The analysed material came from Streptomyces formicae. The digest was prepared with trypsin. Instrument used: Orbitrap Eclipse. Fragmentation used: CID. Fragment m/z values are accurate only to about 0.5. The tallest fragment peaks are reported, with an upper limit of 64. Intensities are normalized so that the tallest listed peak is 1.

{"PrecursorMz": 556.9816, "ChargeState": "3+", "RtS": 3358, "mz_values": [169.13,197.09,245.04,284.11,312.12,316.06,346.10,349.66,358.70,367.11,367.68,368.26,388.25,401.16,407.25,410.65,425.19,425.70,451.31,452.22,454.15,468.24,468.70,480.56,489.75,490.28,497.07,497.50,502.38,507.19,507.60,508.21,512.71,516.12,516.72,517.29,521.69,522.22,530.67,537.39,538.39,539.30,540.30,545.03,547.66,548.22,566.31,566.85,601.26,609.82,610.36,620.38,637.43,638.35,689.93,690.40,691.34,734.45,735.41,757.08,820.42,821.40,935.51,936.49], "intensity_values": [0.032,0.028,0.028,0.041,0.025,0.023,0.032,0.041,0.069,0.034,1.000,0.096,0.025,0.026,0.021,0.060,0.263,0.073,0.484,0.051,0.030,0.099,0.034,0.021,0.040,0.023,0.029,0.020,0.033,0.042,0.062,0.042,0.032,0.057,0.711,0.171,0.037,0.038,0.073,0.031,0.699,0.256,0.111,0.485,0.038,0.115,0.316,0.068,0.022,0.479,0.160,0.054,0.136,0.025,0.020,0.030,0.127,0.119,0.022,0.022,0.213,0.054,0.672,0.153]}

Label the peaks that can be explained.
451.31 y1+
538.39 y2+
637.43 y3+
734.45 y4+
367.68 y4++
425.19 y5++
489.75 y6++
507.19 b2+
691.34 b4+
820.42 b5+
935.51 b6+
468.24 b6++
516.72 b7++
566.31 b8++
609.82 b9++
452.22 y1+ isotope
539.30 y2+ isotope
638.35 y3+ isotope
735.41 y4+ isotope
821.40 b5+ isotope
936.49 b6+ isotope

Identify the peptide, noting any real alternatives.
(tmtpro)-SDLAEDPVSK(tmtpro)
Estimated probability: 0.99

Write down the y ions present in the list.
y1, y2, y3, y4, y5 and y6.

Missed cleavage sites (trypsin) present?
No missed cleavages.

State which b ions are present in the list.
b2, b4, b5, b6, b7, b8 and b9.